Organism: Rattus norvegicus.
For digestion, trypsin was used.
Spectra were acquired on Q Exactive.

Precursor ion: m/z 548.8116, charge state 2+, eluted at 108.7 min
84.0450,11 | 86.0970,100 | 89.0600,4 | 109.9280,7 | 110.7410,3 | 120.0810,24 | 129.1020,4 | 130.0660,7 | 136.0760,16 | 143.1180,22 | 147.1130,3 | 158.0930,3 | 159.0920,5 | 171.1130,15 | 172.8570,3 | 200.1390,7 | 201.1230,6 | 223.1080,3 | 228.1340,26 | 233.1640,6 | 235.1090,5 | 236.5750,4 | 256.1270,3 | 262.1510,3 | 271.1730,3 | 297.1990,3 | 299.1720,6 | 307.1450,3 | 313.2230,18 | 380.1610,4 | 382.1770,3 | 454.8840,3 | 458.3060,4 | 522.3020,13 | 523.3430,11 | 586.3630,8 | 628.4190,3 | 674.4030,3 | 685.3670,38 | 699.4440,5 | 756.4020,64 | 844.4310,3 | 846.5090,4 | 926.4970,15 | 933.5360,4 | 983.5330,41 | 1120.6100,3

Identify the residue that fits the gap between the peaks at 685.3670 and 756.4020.
That is a gap of 71.0350, so it matches alanine (A) (residue mass 71.0371).

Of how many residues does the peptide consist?
Its length is 10 residues.

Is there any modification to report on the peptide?
No, there is none to report.

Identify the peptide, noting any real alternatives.
LGGIAYFLSR (confidence 99%)

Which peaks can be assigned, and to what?
| m/z | ion |
|---|---|
| 86.0970 | Imm-L/I |
| 120.0810 | Imm-F |
| 136.0760 | Imm-Y |
| 143.1180 | a2 |
| 158.0930 | y1-NH3 |
| 171.1130 | b2 |
| 200.1390 | a3 |
| 201.1230 | internal-LS |
| 228.1340 | b3 |
| 235.1090 | internal-AY |
| 262.1510 | y2 |
| 299.1720 | internal-GGIA |
| 382.1770 | internal-AYF |
| 522.3020 | y4 |
| 685.3670 | y5 |
| 756.4020 | y6 |
| 983.5330 | y9 |

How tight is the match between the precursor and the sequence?
That is an error of +0.9 ppm, since the calculated m/z is 548.8111.

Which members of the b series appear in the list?
b2 and b3.

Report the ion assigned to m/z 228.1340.
The signal at m/z 228.1340 is annotated b3: the first 3 residues (LGG), charge 1+.

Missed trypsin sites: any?
The peptide contains none.